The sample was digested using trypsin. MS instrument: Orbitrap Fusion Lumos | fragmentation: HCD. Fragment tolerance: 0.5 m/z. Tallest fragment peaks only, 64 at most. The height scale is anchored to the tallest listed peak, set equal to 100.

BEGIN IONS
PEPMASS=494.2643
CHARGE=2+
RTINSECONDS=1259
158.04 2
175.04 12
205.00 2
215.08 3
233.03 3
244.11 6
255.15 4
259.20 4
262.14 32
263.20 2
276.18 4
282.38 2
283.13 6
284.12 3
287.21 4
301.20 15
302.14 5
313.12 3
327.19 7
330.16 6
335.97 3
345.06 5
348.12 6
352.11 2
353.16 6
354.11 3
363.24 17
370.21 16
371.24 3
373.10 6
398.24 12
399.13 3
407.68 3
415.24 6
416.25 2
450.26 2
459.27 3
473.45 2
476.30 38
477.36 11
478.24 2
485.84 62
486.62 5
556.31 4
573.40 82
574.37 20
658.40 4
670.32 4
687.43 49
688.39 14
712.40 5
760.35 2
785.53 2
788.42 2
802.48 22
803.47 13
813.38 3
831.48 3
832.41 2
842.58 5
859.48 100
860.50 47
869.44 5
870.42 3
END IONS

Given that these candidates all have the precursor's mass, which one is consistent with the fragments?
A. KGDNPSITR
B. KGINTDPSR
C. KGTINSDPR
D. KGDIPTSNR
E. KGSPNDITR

A
In terms of matched b and y ions, the counts are 13 for A, 8 for B, 7 for C, 10 for D and 8 for E.

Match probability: 0.99
Labelled peaks:
y1: 175.04
y2: 276.18
y4: 476.30
y5: 573.40
y5²⁺: 287.21
y6: 687.43
y7: 802.48
y8: 859.48
b3: 301.20
b4: 415.24
b7: 712.40
b8: 813.38
y2-NH3: 259.20
y4-NH3: 459.27
y5-NH3: 556.31
b3-H2O: 283.13
b4-NH3: 398.24
b4-NH3 13C: 399.13
b4 13C: 416.25
y4 13C: 477.36
y5 13C: 574.37
y6 13C: 688.39
y7 13C: 803.47
y8 13C: 860.50